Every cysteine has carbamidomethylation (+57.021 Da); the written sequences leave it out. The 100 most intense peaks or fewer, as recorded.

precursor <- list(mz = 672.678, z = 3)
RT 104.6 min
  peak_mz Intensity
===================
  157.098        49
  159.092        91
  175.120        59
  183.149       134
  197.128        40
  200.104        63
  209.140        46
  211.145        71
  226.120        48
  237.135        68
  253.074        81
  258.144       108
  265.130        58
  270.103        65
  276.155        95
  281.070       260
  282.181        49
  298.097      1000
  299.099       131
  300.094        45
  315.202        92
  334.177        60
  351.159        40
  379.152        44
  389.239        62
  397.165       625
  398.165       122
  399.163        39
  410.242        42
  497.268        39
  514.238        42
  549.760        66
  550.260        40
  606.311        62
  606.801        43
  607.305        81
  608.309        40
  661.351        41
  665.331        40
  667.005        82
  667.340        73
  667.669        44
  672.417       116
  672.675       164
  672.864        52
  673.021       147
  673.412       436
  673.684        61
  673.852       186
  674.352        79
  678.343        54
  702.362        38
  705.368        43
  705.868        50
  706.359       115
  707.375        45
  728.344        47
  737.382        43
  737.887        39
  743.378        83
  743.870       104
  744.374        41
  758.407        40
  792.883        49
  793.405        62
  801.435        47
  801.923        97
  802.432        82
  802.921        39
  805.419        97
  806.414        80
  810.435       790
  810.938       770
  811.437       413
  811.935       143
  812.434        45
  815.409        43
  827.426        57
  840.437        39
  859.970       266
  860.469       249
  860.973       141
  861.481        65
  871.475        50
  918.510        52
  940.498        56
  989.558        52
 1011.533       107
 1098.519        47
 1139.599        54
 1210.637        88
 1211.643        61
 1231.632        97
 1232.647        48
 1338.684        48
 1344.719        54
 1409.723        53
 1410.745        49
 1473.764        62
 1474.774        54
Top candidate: unassigned

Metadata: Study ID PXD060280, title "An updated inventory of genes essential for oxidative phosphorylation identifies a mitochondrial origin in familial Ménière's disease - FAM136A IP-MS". Origin (species): Homo sapiens. The study builds an inventory of genes needed for oxidative phosphorylation and focuses on FAM136A, a gene linked to familial Ménière's disease, which supports inter-membrane space protein homeostasis. This dataset is an immunoprecipitation-mass spectrometry experiment in K562 cells that compares FAM136A pull-downs with GFP control pull-downs to find FAM136A interactors. Proteins were cut into peptides with trypsin. Fragmentation: HCD; instrument: Orbitrap Exploris 480.